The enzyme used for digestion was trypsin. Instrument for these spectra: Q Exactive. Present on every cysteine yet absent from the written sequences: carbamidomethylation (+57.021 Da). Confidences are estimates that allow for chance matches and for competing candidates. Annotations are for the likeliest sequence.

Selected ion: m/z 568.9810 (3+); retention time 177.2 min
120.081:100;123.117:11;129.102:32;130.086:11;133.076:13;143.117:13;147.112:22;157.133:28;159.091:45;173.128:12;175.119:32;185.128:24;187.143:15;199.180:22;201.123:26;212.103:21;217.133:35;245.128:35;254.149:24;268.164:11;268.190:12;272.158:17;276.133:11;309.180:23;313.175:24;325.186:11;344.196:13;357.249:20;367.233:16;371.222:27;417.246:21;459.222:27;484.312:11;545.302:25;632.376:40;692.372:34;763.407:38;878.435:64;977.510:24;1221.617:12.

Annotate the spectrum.
175.12 (y1 +R), 417.25 (y3 +LE), 545.30 (y4 +Q), 692.37 (y5 +F), 763.41 (y6 +A), 878.44 (y7 +D), 977.51 (y8 +V), 1221.62 (y10 +PF), 185.13 (b2 +LA), 272.16 (b3 +S), 484.31 (b5 +LV), 254.15 (b3-18), 367.23 (b4-18), 157.13 (a2), 173.13 (SL-28 internal), 201.12 (SL internal), 217.13 (PF-28 internal), 245.13 (PF internal), 276.13 (FQ internal), 344.20 (VPF internal), 459.22 (PFVD internal), 120.08 (imm. F)

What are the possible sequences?
#1 LASLVPFVDAFQLER - confident

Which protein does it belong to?
Eukaryotic translation initiation factor 3 subunit A (eif3a, Q6PCR7), residues 455 to 469; the same sequence is also encoded elsewhere (other genes: 1).

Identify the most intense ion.
m/z 120.081 = imm. F; the immonium ion of phenylalanine.